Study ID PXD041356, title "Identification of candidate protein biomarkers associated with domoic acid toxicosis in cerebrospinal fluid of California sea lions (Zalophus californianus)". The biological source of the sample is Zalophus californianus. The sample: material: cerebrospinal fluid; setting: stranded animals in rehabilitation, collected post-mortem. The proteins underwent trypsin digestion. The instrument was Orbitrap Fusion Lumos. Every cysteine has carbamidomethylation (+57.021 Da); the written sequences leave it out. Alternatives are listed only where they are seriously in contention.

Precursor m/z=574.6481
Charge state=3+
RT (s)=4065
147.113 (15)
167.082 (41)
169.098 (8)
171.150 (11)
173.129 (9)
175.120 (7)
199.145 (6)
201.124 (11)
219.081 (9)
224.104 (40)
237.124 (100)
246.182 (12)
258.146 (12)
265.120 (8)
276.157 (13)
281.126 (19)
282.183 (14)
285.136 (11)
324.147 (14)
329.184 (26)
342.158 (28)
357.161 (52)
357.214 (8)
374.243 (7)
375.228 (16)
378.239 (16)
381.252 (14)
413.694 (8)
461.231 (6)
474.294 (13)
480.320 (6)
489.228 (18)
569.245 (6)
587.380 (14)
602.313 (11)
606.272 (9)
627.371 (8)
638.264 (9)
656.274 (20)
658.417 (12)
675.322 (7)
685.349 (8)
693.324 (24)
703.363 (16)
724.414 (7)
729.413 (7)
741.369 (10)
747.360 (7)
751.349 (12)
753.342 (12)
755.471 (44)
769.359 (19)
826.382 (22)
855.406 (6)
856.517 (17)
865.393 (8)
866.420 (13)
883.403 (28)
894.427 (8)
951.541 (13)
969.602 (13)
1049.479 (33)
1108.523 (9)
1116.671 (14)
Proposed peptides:
1. TYGFHFITPALVVEK (99%)
Elemental formula: C84H124N18O21 | Precursor error: +2.1 ppm | Share of listed intensity explained: 43% | Bonds covered: 12 of 14 | Protein match: Dynein light intermediate chain (DYNC1LI2, A0A6J2F0F1) | Location: 291-305 | Organism: Zalophus californianus | Measured neutral mass: 1720.922 Da
Labelled peaks: 147.11: y1, 237.12: a2, 258.15: y2-H2O, 265.12: b2, 276.16: y2, 282.18: int(PAL), 342.16: int(GFH), 357.21: y3-H2O, 375.23: y3, 378.24: y7^2, 381.25: int(PALV), 474.29: y4, 480.32: int(PALVV), 489.23: int(GFHF), 587.38: y5, 606.27: b5, 627.37: y11^2, 658.42: y6, 729.41: y13^2, 753.34: b6, 755.47: y7, 856.52: y8, 866.42: b7, 969.60: y9, 1116.67: y10